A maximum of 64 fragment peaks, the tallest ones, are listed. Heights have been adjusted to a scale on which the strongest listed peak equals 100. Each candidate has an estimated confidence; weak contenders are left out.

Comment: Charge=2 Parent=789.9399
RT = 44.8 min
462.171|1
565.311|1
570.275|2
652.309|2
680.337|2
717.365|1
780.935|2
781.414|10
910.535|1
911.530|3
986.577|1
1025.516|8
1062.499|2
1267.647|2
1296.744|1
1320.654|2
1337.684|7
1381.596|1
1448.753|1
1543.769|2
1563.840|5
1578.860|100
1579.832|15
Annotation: 570.28 -> y5 | 1025.52 -> y9 | 1337.68 -> y12 +AQL | 910.54 -> b8 | 652.31 -> y6-NH3 | 1320.65 -> y12-NH3 | 1448.75 -> y13-NH3 | 780.94 -> p-H2O^2 | 781.41 -> p-NH3^2
Call: LKAQLNELVNSHGR
Est. probability: 90%
Modified residues: none | Elemental formula: C67H115N23O21 | Calculated monoisotopic mass: 1577.8638 Da | Precursor mass error: +0.9 ppm | Source protein: Envoplakin (EVPL, Q92817) | Location: 1273-1286 | Protein's organism: Homo sapiens | Precursor neutral mass: 1577.865 Da

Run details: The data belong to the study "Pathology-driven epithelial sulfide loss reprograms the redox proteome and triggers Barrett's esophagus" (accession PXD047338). Species of origin: Homo sapiens. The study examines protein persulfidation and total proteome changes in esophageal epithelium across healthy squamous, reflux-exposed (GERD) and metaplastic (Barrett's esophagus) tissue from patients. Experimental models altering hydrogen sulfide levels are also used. Sample details: material: esophageal biopsy. Protein cleavage by trypsin. The measurements were made on timsTOF Pro 2.